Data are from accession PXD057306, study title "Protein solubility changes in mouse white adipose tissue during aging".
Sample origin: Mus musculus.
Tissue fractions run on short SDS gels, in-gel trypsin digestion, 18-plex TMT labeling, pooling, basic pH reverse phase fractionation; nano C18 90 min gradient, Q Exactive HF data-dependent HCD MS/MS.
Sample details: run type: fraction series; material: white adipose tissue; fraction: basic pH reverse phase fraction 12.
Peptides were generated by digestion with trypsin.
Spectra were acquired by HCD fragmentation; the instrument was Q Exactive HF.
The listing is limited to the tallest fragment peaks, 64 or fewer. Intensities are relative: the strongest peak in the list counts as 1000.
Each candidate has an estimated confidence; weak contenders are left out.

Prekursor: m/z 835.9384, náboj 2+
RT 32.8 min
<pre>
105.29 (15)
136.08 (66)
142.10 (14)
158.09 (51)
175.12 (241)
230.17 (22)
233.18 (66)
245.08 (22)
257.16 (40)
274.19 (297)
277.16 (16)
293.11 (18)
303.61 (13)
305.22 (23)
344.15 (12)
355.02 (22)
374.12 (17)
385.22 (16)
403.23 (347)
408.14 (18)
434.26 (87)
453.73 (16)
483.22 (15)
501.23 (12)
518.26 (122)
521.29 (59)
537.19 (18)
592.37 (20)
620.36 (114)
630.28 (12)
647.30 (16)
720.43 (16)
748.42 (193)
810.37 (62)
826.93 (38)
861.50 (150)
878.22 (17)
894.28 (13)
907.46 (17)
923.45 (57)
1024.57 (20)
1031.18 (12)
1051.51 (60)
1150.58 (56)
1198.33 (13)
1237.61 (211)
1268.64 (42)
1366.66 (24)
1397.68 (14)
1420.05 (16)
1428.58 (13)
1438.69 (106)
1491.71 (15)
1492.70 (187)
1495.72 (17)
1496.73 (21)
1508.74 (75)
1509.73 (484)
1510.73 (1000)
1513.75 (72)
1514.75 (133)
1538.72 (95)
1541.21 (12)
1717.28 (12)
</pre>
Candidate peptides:
1. [TMTpro]-ESVQLYEDEVR (0.99)
Modifications: a TMTpro tag on the N-terminus; Formula: C66[13C]7H116N16[15N]2O26; Calculated mass: 1669.8484 Da; Precursor error: +8.3 ppm; Order taken from the database: none
Peaks accounted for: y1 +R = 175.12; y2 +V = 274.19; y3 +E = 403.23; y4 +D = 518.26; y5 +E = 647.30; y6 +Y = 810.37; y7 +L = 923.45; y8 +Q = 1051.51; y9 +V = 1150.58; y10 +S = 1237.61; b1 +[TMTpro]-E = 434.26; b2 +S = 521.29; b3 +V = 620.36; b4 +Q = 748.42; b5 +L = 861.50; b6 +Y = 1024.57; b8 +ED = 1268.64; b9 +E = 1397.68; y1-NH3 = 158.09; y2-NH3 = 257.16; y3-H2O = 385.22; y4-NH3 = 501.23; y5-NH3 = 630.28; a3 = 592.37; a4 = 720.43; precursor-H2O++ = 826.93; internal ED = 245.08; internal LY = 277.16; internal YE = 293.11; internal DEV = 344.15; internal EDE = 374.12; internal YED = 408.14; internal YEDE = 537.19; imm Y = 136.08; whole tag = 305.22